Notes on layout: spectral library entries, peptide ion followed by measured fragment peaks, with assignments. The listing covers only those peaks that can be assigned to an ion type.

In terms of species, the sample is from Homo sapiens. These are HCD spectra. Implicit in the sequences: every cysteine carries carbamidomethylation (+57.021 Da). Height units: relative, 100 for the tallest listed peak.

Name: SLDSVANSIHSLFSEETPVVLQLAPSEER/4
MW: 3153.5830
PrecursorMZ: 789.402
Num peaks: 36
120.081 5 immonium F
169.134 15 internal PV-CO
173.129 48 a2
175.119 7 y1
197.129 20 internal PV
201.123 16 b2
217.082 5 internal SE
242.150 13 internal LQ
296.197 14 internal PVV
304.161 11 y2
309.148 14 y5++
316.150 13 b3
341.218 5 internal VLQ
385.170 8 b4-H2O
403.182 4 b4
456.238 6 y8-H2O++
484.241 8 b5-H2O
520.235 7 y4
537.337 6 internal PVVLQ
600.262 6 y5-NH3
617.289 100 y5
688.326 77 y6
801.409 47 y7
900.428 7 b17-H2O++
909.436 7 b17++
912.444 8 y8-NH3
929.469 33 y8
957.960 4 b18++
998.988 5 b19-NH3++
1007.495 7 b19++
1042.554 20 y9
1141.618 7 y10
1224.624 7 b12
1337.744 6 y12
1371.701 8 b13
1817.858 4 b17
Estimated confidence: 99%

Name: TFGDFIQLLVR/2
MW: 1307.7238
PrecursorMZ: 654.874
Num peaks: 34
101.072 5 immonium Q
120.081 25 immonium F
175.120 12 y1
177.103 5 internal FG-CO
205.098 3 internal FG
221.129 100 a2
231.114 1 b2-H2O
233.166 2 internal FI-CO
242.151 2 internal IQ
249.124 17 b2
257.161 1 y2-NH3
261.160 2 internal FI
274.188 6 y2
288.136 2 b3-H2O
306.146 3 b3
320.125 9 internal FGD
355.236 2 internal IQL
387.273 6 y3
389.222 2 internal FIQ
403.162 3 b4-H2O
421.173 4 b4
500.357 8 y4
540.243 1 a5
550.232 2 b5-H2O
568.248 1 b5
611.394 3 y5-NH3
628.417 21 y5
741.501 18 y6
888.569 18 y7
1003.596 9 y8
1042.612 1 y9-H2O
1043.600 1 y9-NH3
1060.618 54 y9
1207.683 1 y10
Estimated confidence: 99%

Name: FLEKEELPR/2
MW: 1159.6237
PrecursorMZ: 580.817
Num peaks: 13
120.080 100 immonium F
175.118 34 y1
233.163 73 a2
255.143 10 y2-NH3
261.158 30 b2
272.170 35 y2
385.253 24 y3
441.734 10 y7-H2O++
507.287 10 y8++
514.295 47 y4
643.336 67 y5
771.436 50 y6
900.474 83 y7
Estimated confidence: 99%

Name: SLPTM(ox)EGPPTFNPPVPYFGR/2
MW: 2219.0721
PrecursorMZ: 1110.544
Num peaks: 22
120.080 6 immonium F
199.107 5 internal PT
212.102 5 internal NP
232.140 12 y2
328.131 6 internal PTM(ox)-H2O
346.141 6 internal PTM(ox)
379.205 7 y3
475.183 22 internal PTM(ox)E
532.205 14 internal PTM(ox)EG
557.272 13 internal PPTFN
639.325 100 y5
744.879 24 y13++
745.385 38 y13++ 13C
932.493 79 y8
1010.478 37 y18++
1046.536 18 y9
1288.572 10 b12
1391.703 7 y12
1488.774 29 y13
1489.766 37 y13 13C
1545.788 32 y14
1674.828 10 y15
Estimated confidence: 99%